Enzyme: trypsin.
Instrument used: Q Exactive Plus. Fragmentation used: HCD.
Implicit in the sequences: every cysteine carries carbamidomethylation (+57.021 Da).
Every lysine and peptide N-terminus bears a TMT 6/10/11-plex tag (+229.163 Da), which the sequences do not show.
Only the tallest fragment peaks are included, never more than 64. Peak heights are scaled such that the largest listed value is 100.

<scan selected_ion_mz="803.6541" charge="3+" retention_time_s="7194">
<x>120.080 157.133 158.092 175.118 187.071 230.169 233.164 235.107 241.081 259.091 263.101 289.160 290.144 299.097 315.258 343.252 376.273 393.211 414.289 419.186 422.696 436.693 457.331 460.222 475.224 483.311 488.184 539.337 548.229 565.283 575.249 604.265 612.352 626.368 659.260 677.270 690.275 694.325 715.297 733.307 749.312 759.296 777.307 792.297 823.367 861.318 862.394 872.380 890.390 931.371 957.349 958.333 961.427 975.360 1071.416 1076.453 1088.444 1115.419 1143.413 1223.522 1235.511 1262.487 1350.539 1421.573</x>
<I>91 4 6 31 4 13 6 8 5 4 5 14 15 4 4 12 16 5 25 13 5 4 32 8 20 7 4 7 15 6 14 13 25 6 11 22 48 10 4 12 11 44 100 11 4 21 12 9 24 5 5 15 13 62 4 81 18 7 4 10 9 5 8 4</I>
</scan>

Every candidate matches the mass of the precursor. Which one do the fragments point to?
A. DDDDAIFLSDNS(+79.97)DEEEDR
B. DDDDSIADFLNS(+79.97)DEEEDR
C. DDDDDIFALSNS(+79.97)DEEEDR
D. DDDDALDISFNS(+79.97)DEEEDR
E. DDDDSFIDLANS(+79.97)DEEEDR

Option: B; peptide: DDDDSIADFLNS(+79.97)DEEEDR. Matched b and y fragment ions: 10 for A, 15 for B, 10 for C, 10 for D and 11 for E.

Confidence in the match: almost certain, 99%
Fragment ions: 175.118 [y1] | 290.144 [y2] | 419.186 [y3] | 548.229 [y4] | 677.270 [y5] | 792.297 [y6] | 975.360 [y16++] | 460.222 [b2] | 575.249 [b3] | 690.275 [b4] | 777.307 [b5] | 890.390 [b6] | 961.427 [b7] | 1076.453 [b8] | 1223.522 [b9] | 158.092 [y1-NH3] | 659.260 [y5-H2O] | 861.318 [y7-H3PO4] | 488.184 [y8-H3PO4++] | 1088.444 [y9-H3PO4] | 1235.511 [y10-H3PO4] | 1350.539 [y11-H3PO4] | 1421.573 [y12-H3PO4] | 759.296 [b5-H2O] | 872.380 [b6-H2O] | 749.312 [a5] | 862.394 [a6] | 187.071 [internal AD] | 235.107 [internal DF-CO] | 241.081 [internal EE-H2O] | 259.091 [internal EE] | 263.101 [internal DF] | 120.080 [immonium F] | 230.169 [tag ion]